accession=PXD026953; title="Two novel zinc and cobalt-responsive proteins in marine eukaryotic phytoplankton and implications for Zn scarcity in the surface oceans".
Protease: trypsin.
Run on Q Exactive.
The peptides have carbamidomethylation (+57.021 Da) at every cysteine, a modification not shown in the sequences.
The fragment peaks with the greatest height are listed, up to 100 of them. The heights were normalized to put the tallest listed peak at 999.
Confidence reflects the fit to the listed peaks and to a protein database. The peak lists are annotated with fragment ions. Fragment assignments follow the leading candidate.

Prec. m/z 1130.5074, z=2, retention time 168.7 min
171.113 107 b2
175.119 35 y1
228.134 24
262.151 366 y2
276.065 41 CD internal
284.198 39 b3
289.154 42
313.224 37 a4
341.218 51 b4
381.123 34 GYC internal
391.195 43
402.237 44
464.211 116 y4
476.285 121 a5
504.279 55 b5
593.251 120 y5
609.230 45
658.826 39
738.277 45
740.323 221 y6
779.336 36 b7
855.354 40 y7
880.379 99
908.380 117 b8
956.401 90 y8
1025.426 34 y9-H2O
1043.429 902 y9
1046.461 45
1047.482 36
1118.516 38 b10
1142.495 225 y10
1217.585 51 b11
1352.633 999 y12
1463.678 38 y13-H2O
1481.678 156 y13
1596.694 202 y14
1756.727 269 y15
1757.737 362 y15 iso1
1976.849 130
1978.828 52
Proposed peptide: GILGYCDEPLVSTDFESDSR (99%)
Chemical formula: C96H146N24O37S
Error: +0.0 ppm
Bond coverage: 16 of 19
Neutral mass: 2259.000 Da
Residues whose order the peaks leave open: G1-I2, P9-L10, S17-D18